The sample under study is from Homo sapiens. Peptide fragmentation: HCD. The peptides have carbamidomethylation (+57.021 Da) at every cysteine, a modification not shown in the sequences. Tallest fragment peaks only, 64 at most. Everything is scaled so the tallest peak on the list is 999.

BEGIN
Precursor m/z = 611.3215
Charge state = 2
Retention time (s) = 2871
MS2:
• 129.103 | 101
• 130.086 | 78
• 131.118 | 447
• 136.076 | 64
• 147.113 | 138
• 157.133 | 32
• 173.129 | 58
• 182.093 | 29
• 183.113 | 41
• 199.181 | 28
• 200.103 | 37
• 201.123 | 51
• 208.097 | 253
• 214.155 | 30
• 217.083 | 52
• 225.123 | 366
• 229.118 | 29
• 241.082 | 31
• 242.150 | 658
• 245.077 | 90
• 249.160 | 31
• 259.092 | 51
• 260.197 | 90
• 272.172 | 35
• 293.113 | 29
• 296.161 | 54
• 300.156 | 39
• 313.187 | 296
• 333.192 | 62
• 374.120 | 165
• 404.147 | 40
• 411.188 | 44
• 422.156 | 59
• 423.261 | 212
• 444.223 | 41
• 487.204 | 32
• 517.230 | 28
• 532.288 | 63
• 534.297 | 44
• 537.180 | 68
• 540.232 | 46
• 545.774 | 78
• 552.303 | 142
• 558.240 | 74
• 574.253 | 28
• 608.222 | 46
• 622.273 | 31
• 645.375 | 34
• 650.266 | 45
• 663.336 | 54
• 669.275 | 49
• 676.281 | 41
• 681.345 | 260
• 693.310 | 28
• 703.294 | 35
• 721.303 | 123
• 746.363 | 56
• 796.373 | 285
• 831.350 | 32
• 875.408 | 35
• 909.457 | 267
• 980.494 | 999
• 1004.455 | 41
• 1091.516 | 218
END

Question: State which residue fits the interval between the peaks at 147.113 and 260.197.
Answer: The residue mass of leucine or isoleucine (L/I) is 113.084, which matches the gap of 113.084.

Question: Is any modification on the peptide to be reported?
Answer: None to report.

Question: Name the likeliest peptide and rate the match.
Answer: LQALDEEYLK - 0.99

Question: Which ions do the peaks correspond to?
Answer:
- y1-18, 129.103
- y1-17, 130.086
- Y immonium, 136.076
- y1, 147.113
- internal-QA, 200.103
- internal-LD-28, 201.123
- a2, 214.155
- internal-DE-28, 217.083
- b2-17, 225.123
- internal-LD, 229.118
- internal-EE-18, 241.082
- b2, 242.150
- internal-DE, 245.077
- internal-EE, 259.092
- y2, 260.197
- internal-EY, 293.113
- b3-17, 296.161
- internal-ALD, 300.156
- b3, 313.187
- internal-DEE, 374.120
- internal-EEY-18, 404.147
- internal-EEY, 422.156
- y3, 423.261
- internal-LDEE, 487.204
- y4-18, 534.297
- internal-DEEY, 537.180
- y9-18^2, 545.774
- y4, 552.303
- y5-18, 663.336
- y5, 681.345
- y6, 796.373
- y7, 909.457
- y8, 980.494
- y9-17, 1091.516

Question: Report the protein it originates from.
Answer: Tyrosine--tRNA ligase, cytoplasmic (YARS1, P54577), residues 169 to 178.

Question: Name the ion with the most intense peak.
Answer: m/z 980.494 is assigned as y8, that is, the last 8 residues (ALDEEYLK), charge 1+.